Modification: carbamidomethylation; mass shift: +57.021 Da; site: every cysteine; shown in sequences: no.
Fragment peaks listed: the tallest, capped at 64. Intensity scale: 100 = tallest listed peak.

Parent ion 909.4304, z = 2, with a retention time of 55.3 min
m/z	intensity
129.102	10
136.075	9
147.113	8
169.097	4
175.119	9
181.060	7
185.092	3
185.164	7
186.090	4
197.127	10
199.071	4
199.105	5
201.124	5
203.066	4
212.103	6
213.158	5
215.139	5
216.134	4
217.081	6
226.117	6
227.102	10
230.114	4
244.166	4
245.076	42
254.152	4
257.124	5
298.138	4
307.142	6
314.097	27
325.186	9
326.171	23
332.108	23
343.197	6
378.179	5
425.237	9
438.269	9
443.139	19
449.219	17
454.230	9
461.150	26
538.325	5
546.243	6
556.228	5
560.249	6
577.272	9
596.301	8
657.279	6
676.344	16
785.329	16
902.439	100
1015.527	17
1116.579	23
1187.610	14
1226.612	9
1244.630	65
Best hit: ESDEIGATLPEVQAACK [almost certain, 99%]
Modifications: only the fixed ones
Matched intensity: 82%
Bonds covered: 14 of 16
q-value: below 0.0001
Source protein: Nucleolar protein 56 (PANT1444_LOCUS14298, A0A7S0EYM4)
Protein positions: 30-46
Organism: Phaeocystis antarctica
Observed mass: 1816.846 Da
Residues the ladder does not order: E1-S2, P10-E11
Matched peaks: y8 (902.44), y12 (1244.63), internal DE (245.08), b3-H2O (314.10), b4 (461.15), y10 (1116.58), internal PEV (326.17), b3 (332.11), b4-H2O (443.14), y9 (1015.53), y4 (449.22), b8-H2O (785.33), y6 (676.34), y11 (1187.61), internal TL-H2O (197.13), y1-H2O (129.10), internal PE (227.10), internal PEVQ (454.23), y5 (577.27), y12-H2O (1226.61), y1 (147.11), internal PEVQAA (596.30), internal GAT-H2O (212.10), y2 (307.14), b2 (217.08), y5-NH3 (560.25), internal IGAT (343.20), b5-H2O (556.23), internal TL (215.14), y3 (378.18), internal PE-CO (199.11), b2-H2O (199.07), internal GAT (230.11), internal SD (203.07)

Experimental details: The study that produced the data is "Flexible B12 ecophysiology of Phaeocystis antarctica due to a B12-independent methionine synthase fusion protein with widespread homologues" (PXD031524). In terms of species, the sample is from Phaeocystis antarctica. The protease used was trypsin. Instrument: Q Exactive.